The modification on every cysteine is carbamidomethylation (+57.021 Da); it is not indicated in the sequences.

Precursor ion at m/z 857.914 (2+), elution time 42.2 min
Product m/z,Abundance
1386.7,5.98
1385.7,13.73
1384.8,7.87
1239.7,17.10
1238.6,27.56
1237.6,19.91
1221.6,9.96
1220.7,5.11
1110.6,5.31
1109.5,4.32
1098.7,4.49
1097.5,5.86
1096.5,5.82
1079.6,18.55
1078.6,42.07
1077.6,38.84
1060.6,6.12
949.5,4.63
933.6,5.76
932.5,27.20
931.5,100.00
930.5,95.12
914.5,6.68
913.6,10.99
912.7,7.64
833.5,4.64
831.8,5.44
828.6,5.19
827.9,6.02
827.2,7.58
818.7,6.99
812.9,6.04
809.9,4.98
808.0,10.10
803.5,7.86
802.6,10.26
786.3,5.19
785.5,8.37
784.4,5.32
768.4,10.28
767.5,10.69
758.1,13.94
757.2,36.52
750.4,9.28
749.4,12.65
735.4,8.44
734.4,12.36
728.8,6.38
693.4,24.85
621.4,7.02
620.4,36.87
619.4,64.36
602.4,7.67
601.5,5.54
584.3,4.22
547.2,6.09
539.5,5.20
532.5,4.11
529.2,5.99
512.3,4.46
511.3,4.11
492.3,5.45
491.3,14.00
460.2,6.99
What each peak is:
460.2: b5-H2O
532.5: y4
539.5: y9^2
602.4: y5-NH3
619.4: y5
734.4: y6
757.2: y13^2
767.5: b7-H2O
785.5: b7
786.3: b7 13C
833.5: y7
930.5: y8
1060.6: y9-NH3
1077.6: y9
1096.5: b10
1237.6: y10
1384.8: y11
Candidate sequences:
1. TTGAFCFPVDSQTRK	confident, 99%
PTMs: only the fixed ones | Backbone bonds with an ion: 9 of 14 | Precursor neutral mass: 1713.813 Da

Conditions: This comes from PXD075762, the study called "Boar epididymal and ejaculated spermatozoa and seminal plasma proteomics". The sample was taken from Sus scrofa domesticus. Enzyme: trypsin. MS instrument: LTQ Orbitrap Velos | fragmentation: CID. MS2 resolution: low (0.5 m/z tolerance).